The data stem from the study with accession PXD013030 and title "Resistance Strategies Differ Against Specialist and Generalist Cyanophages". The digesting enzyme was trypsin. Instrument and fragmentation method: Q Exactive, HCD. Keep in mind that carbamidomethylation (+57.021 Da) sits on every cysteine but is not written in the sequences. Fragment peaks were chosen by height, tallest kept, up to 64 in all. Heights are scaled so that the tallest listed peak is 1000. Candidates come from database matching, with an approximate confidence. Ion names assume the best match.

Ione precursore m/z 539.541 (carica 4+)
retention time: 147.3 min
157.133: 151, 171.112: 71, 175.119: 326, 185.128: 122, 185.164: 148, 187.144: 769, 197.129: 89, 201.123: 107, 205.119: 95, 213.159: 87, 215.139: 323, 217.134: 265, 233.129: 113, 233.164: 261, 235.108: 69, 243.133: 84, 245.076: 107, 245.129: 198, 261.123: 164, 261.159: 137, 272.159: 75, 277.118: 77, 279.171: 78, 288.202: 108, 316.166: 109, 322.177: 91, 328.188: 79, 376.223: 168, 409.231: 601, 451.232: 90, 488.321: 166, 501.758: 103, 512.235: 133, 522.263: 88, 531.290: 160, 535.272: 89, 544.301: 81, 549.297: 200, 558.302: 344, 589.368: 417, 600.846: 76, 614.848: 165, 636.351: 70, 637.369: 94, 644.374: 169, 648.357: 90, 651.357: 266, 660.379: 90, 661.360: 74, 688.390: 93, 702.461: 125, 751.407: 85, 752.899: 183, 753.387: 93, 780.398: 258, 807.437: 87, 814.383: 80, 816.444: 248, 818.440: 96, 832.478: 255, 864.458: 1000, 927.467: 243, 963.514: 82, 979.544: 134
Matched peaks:
m/z 175.119: y1 +R
m/z 409.231: y3 +PH
m/z 205.119: y3²⁺
m/z 651.357: y5 +LE
m/z 780.398: y6 +E
m/z 927.467: y7 +F
m/z 215.139: b2 +LT
m/z 272.159: b3 +G
m/z 558.302: b11²⁺
m/z 614.848: b12²⁺ +I
m/z 752.899: b14²⁺ +FE
m/z 197.129: b2-H2O
m/z 549.297: b11-H2O²⁺
m/z 187.144: a2
Leading candidate: LTGLHAHIGSQIFELEPHR
Match confidence: 90%
Other possibilities: none close
Matched intensity: 35%
Residues the ladder does not order: L1-T2, L4-Q11, L15-E16, P17-H18